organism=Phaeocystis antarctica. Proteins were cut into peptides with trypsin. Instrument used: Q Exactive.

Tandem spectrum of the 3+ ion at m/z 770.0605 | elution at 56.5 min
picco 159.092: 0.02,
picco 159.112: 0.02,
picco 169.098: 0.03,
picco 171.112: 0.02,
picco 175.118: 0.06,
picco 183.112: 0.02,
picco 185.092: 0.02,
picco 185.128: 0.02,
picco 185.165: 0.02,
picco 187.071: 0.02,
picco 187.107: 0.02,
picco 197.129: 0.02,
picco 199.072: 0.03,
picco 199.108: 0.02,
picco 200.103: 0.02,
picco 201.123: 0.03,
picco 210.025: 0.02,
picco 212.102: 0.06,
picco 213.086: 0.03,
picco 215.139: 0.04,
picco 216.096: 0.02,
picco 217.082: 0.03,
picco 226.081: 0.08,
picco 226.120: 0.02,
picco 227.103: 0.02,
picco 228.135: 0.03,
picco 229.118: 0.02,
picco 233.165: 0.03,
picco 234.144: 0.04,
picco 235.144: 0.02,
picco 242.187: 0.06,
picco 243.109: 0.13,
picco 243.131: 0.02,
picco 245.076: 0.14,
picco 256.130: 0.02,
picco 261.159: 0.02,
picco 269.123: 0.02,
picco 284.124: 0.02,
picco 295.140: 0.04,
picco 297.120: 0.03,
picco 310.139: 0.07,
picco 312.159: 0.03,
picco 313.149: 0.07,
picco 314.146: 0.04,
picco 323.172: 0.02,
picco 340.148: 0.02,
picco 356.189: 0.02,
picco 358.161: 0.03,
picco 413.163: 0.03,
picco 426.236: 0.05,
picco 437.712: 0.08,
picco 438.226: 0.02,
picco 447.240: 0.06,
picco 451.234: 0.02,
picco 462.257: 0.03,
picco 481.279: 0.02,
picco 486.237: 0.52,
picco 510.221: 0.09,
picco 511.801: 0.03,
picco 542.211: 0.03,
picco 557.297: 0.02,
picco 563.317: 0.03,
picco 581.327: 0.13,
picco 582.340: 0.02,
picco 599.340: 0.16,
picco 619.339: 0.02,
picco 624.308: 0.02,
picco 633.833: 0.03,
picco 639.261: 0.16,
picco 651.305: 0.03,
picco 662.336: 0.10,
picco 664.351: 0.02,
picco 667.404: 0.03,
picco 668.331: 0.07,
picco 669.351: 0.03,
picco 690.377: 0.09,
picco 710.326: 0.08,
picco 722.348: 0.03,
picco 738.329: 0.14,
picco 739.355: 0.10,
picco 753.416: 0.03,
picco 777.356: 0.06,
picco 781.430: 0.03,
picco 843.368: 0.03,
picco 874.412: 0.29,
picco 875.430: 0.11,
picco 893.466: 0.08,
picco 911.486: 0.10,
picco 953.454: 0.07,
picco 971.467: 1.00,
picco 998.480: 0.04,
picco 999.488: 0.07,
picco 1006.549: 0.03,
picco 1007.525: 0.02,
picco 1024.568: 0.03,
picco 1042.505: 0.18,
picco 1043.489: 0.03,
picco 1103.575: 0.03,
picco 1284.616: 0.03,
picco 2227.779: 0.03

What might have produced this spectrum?
EDIKLPNTLNQAPPDAEEVSK
Confidence: very high

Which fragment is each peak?
- 234.144: y2
- 462.257: y4
- 662.336: y6
- 777.356: y7
- 874.412: y8
- 437.712: y8++
- 971.467: y9
- 486.237: y9++
- 1042.505: y10
- 1284.616: y12
- 245.076: b2
- 358.161: b3
- 599.340: b5
- 911.486: b8
- 1024.568: b9
- 633.833: b11++
- 669.351: b12++
- 953.454: y9-H2O
- 340.148: b3-H2O
- 581.327: b5-H2O
- 893.466: b8-H2O
- 447.240: b8-H2O++
- 1006.549: b9-H2O
- 217.082: a2
- 159.112: internal VS-CO
- 169.098: internal AP
- 185.092: internal PD-CO
- 187.071: internal DA
- 187.107: internal VS
- 197.129: internal TL-H2O
- 200.103: internal QA
- 201.123: internal DI-CO
- 212.102: internal PN
- 213.086: internal PD
- 215.139: internal TL
- 216.096: internal NT
- 228.135: internal LN
- 229.118: internal DI
- 242.187: internal IK
- 243.109: internal NQ
- 284.124: internal PDA
- 295.140: internal PNT-H2O
- 310.139: internal PPD
- 313.149: internal PNT
- 314.146: internal NQA
- 426.236: internal LPNT
- 510.221: internal PPDAE
- 542.211: internal PDAEE
- 639.261: internal PPDAEE
- 668.331: internal PNTLNQ